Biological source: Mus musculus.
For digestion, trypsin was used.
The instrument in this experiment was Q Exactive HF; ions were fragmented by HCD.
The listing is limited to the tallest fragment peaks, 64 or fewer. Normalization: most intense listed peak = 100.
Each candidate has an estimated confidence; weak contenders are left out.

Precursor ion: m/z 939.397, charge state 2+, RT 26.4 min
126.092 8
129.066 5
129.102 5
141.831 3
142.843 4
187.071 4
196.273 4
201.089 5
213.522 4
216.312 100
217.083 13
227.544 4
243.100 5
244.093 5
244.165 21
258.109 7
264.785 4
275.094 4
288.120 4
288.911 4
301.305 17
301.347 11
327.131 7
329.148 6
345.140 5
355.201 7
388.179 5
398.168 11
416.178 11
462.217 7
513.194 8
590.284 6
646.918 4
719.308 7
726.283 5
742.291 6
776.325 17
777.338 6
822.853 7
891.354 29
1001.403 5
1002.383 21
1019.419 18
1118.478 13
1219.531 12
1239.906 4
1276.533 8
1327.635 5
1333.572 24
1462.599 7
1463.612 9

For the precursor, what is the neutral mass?
1876.779 Da [(m/z − 1.00728) × 2].

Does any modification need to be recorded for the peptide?
Yes, as follows: deamidation on N12.

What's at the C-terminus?
Lysine, written K.

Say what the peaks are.
244.165	y2 +PK
719.308	y6
776.325	y7 +G
891.354	y8 +N[Deamidated]
1019.419	y9 +Q
1118.478	y10 +V
1219.531	y11 +T
1276.533	y12 +G
1333.572	y13 +G
1462.599	y14 +E
217.083	b2 +SE
288.120	b3 +A
345.140	b4 +G
416.178	b5 +A
129.102	y1-H2O
355.201	y3-H2O
1001.403	y9-H2O
1002.383	y9-NH3
822.853	y17-NH3++
327.131	b4-H2O
398.168	b5-H2O
742.291	b9-H2O
129.066	AG internal
187.071	EG internal
201.089	EA internal
244.093	QN[Deamidated] internal
258.109	EAG internal
329.148	EAGA internal
1463.612	y14 isotope

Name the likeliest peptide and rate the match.
SEAGAEGGTVQN[Deamidated]GCQDEPK (almost certain)

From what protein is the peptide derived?
Adenylate cyclase type 9 (Adcy9, P51830), residues 641 to 659.

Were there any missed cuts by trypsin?
No missed cleavages.